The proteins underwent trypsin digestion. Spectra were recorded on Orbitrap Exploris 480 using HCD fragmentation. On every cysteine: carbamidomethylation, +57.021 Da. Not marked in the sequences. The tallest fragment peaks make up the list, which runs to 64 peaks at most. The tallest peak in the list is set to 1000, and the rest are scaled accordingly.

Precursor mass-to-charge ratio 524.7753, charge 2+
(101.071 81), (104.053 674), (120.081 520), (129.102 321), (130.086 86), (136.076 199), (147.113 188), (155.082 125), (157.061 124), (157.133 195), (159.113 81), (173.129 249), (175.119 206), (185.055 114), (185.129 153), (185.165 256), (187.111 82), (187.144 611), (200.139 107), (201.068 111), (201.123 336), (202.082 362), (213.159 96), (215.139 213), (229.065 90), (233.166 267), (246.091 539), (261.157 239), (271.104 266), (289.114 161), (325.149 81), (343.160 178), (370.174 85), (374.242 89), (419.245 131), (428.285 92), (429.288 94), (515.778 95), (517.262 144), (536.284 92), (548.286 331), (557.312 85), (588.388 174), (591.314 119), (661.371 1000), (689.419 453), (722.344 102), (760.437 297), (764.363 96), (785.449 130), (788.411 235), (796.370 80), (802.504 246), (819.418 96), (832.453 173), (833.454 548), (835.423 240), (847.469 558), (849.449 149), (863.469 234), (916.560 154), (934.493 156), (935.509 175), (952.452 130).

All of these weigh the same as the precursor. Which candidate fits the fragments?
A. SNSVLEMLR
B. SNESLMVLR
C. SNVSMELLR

A; SNSVLEMLR.

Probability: 99%
Peak labels: 104.053 is Imm-M; 175.119 is y1; 185.055 is b2-NH3; 202.082 is b2; 271.104 is b3-H2O; 289.114 is b3; 370.174 is b4-H2O; 419.245 is y3; 548.286 is y4; 661.371 is y5; 760.437 is y6; 847.469 is y7